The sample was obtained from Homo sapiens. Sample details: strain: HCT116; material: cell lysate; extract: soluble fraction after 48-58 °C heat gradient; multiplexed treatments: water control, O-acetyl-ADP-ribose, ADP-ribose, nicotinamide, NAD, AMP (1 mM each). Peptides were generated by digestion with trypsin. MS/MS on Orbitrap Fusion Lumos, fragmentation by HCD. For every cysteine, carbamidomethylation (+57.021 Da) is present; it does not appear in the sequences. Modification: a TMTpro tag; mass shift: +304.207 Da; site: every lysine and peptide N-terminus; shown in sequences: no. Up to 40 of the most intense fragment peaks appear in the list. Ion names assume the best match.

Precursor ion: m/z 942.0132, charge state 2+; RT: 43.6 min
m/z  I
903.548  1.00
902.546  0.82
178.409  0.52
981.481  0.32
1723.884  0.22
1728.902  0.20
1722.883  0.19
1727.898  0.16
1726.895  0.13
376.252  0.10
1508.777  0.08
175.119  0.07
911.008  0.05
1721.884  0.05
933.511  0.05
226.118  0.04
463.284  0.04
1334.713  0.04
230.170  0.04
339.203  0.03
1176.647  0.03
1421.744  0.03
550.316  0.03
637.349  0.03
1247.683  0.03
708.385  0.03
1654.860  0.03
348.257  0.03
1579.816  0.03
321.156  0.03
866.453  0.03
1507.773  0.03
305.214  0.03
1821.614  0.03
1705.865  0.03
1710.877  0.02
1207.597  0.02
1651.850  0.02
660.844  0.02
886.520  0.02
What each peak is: y7 (902.546), b8 (981.481), b1 (376.252), y1 (175.119), b2 (463.284), internal PQL (339.203), b3 (550.316), b4 (637.349), b5 (708.385), a1 (348.257), y2-NH3 (321.156), b7 (866.453), y14 (1507.773), whole tag (305.214)
Leading candidate: ASSSAGTDPQLLLYR [99%]
Chemical formula: C76[13C]7H136N20[15N]2O27
Theoretical neutral mass: 1882.0121 Da
Matched intensity: 34%
Cleavages seen: 8 of 14
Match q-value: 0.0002
From protein: Chondroitin sulfate proteoglycan 4 (CSPG4, Q6UVK1)
Protein positions: 1607-1621
Organism: Homo sapiens
Precursor neutral mass: 1882.012 Da